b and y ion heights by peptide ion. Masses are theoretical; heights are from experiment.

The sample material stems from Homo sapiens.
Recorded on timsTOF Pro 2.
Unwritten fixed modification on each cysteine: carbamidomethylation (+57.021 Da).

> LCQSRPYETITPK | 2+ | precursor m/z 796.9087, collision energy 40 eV
1349.652: 70 b11
1248.604: 26 b10
1135.520: 47 b9
1104.605: 69 y9
1034.472: 56 b8
645.314: 52 b5
559.345: 74 y5
244.166: 100 y2

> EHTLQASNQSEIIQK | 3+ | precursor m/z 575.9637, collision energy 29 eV
959.516: 19 y8
845.473: 39 y7
767.368: 41 b7
717.414: 100 y6
680.336: 33 b6
630.382: 54 y5
609.299: 60 b5
548.755: 63 b10++
505.239: 29 b9++
501.340: 38 y4
481.241: 38 b4
388.255: 99 y3
384.188: 69 b7++
368.156: 45 b3
305.153: 73 b5++
275.171: 52 y2
267.109: 34 b2

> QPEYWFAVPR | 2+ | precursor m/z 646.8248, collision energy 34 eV
1067.531: 44 y8
938.488: 39 y7
775.425: 57 y6
589.346: 89 y5
442.277: 83 y4
371.240: 70 y3
272.172: 100 y2

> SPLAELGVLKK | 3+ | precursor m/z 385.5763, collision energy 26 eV
857.545: 91 y8
786.508: 45 y7
657.466: 65 y6
544.382: 100 y5
498.256: 30 b5
388.292: 59 y3
369.213: 90 b4
298.176: 86 b3
275.208: 62 y2

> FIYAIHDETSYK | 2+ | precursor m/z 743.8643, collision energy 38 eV
1226.569: 37 y10
1063.505: 33 y9
992.468: 54 y8
989.473: 35 b8
879.384: 33 y7
745.403: 47 b6
742.325: 58 y6
627.298: 76 y5
495.260: 11 b4
424.223: 100 b3
397.208: 47 y3